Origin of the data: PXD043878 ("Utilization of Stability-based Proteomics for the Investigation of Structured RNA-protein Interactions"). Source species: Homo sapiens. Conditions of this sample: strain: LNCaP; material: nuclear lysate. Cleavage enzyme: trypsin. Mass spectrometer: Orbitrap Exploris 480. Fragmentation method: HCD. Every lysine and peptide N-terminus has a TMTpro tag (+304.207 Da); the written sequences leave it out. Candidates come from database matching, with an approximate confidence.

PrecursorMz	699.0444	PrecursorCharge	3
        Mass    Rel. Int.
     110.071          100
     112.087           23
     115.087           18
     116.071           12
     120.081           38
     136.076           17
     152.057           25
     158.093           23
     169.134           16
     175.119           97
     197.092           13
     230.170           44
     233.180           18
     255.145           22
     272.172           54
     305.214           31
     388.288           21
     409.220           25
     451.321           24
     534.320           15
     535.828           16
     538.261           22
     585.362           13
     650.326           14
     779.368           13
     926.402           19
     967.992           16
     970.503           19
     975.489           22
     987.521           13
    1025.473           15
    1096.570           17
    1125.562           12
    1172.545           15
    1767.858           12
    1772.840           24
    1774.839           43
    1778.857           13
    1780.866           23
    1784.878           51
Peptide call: GEKFVMQEEFSR
Reliability: 0.99
PTMs: only the fixed ones; Calculated mass: 2094.1065 Da; Precursor mass error: +2.3 ppm; Intensity explained: 33%; Bond coverage: 6 of 11; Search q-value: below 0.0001; From protein: Protein disulfide-isomerase A3 (PDIA3, P30101); Protein positions: 333-344; Precursor neutral mass: 2094.111 Da; Order not fixed by the main ion series: G1-K3, M6-E8, F10-S11
Annotated peaks: {"112.087": "immonium R-17", "120.081": "immonium F", "158.093": "y1-17", "175.119": "y1", "305.214": "tag ion", "409.220": "y3", "535.828": "b4^2", "538.261": "y4", "585.362": "b5^2", "926.402": "y7", "1025.473": "y8", "1172.545": "y9"}